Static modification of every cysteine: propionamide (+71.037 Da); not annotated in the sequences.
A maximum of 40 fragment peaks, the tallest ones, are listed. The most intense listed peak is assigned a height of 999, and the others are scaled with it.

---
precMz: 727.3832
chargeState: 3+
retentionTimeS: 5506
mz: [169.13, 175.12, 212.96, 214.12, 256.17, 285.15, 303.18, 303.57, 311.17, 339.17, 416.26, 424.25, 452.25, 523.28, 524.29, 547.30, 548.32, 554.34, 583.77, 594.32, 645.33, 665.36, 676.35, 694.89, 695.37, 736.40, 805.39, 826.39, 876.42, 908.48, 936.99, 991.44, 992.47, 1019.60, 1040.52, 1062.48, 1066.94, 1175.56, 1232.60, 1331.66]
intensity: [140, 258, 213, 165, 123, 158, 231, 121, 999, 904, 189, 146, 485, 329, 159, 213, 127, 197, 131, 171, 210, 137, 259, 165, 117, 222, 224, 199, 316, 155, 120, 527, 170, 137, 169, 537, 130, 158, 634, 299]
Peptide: (-17.03)-QAGVLAAAALVGLADAEEMLQR 0.99
Precursor mass error: -1.3 ppm; Explained intensity: 74%; Backbone bonds with an ion: 18 of 21; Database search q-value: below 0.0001; Protein: Threonine aldolase 1 (THA1, F1MVX8); Organism: Bos taurus; Precursor neutral mass: 2179.128 Da; Order taken from the database: Q1-V4
Assigned peaks: 175.12 [y1]; 214.12 [internal AAA]; 256.17 [internal LAA]; 285.15 [internal AAAA]; 303.18 [y2]; 311.17 [a4]; 339.17 [b4]; 416.26 [y3]; 424.25 [a5]; 452.25 [b5]; 523.28 [b6]; 547.30 [y4]; 594.32 [b7]; 665.36 [b8]; 676.35 [y5]; 736.40 [b9]; 805.39 [y6]; 876.42 [y7]; 991.44 [y8]; 1062.48 [y9]; 1175.56 [y10]; 1232.60 [y11]; 1331.66 [y12]

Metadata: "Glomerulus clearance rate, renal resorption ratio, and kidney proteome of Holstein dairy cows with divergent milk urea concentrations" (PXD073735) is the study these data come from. Material from Bos taurus was analysed. Recorded for this sample: strain: German Holstein; material: kidney cortex and medulla; medium: total mixed ration, 15% crude protein. Proteins were cut into peptides with trypsin. Acquisition was done on Q Exactive HF.